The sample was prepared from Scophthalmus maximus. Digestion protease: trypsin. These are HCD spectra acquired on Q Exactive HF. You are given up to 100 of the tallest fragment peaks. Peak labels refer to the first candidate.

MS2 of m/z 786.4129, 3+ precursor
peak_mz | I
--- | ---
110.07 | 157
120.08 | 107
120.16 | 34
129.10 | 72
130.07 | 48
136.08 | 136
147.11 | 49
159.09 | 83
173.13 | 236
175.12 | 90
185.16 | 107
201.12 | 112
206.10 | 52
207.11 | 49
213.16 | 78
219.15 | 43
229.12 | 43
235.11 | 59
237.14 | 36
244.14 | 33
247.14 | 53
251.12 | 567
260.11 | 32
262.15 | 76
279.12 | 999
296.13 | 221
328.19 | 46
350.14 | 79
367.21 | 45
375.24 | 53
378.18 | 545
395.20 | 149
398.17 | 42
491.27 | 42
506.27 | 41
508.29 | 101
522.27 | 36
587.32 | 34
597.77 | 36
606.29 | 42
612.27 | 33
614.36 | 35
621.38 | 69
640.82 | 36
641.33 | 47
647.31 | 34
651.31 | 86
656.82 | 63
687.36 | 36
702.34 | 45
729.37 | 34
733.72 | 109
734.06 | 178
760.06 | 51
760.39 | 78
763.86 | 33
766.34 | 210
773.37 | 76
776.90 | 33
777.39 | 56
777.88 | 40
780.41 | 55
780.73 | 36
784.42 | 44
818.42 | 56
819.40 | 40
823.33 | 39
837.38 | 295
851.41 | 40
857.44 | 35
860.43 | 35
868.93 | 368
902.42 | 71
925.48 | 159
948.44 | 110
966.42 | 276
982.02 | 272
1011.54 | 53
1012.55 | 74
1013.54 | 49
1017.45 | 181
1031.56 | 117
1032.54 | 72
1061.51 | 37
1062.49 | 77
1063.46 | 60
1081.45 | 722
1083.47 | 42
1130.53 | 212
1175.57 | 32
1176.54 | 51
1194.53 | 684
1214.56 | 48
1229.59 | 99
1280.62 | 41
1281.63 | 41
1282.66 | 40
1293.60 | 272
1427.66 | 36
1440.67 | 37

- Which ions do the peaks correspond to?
  147.11 -> y(1) +K | 818.42 -> y(6) | 1062.49 -> y(8) +ED | 1175.57 -> y(9) +L | 656.82 -> y(10)^2+ +H | 1427.66 -> y(11) +D | 763.86 -> y(12)^2+ +V | 868.93 -> y(14)^2+ +PL | 925.48 -> y(15)^2+ +I | 982.02 -> y(16)^2+ +I | 1031.56 -> y(17)^2+ +V | 296.13 -> b(3) +GTH | 395.20 -> b(4) +V | 508.29 -> b(5) +I | 621.38 -> b(6) +I | 129.10 -> y(1)-H2O | 201.12 -> y(2)-NH3 | 860.43 -> y(14)-NH3^2+ | 367.21 -> a(4) | 780.41 -> prec-H2O^3+ | 780.73 -> prec-NH3^3+ | 328.19 -> internal LVD | 110.07 -> imm. H | 159.09 -> imm. W

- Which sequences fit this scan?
  GTHVIIPLVDHLEDERWEAK
Confidence in the match: 99%
Other contenders: none found
Another precursor seems to contribute: MFVLDEADEM[+15.9949]LSR, 2+, precursor 786.36. Ions: 175.12 -> y(1) | 262.15 -> y(2) | 279.12 -> b(2) | 375.24 -> y(3) | 378.18 -> b(3) | 491.27 -> b(4) | 522.27 -> y(4) | 606.29 -> b(5) | 766.34 -> y(6) | 837.38 -> y(7) | 966.42 -> y(8) | 1081.45 -> y(9) | 1194.53 -> y(10) | 1293.60 -> y(11) | 1440.67 -> y(12)